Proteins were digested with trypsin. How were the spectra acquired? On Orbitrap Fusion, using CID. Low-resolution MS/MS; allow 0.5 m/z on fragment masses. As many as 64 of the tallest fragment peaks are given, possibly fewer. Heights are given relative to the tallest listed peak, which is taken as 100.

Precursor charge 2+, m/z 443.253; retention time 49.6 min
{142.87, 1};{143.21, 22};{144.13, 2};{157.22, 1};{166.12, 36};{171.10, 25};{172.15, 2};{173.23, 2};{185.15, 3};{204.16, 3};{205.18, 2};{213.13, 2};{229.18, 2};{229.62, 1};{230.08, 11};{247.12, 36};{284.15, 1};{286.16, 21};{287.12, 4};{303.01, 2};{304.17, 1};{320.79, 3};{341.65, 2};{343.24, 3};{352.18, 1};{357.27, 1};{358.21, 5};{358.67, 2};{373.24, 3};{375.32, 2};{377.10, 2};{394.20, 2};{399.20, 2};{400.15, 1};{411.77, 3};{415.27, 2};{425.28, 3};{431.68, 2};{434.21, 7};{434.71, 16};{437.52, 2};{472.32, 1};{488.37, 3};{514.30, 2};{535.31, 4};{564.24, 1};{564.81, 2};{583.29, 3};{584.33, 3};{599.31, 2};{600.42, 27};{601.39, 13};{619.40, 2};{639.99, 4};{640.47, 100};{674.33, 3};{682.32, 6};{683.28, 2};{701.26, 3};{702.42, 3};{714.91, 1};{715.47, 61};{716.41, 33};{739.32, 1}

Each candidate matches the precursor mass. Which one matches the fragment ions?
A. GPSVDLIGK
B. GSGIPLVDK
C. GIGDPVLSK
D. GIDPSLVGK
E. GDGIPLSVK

Option D.

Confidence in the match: high
Ions assigned: y7 715.47, y7 isotope 716.41, y6 600.42, b2 171.10, a2 143.21, b3 286.16, y6 isotope 601.39, b7 682.32, y7²⁺ 358.21, y2 204.16, b6 583.29, y4-NH3 399.20, b7 isotope 683.28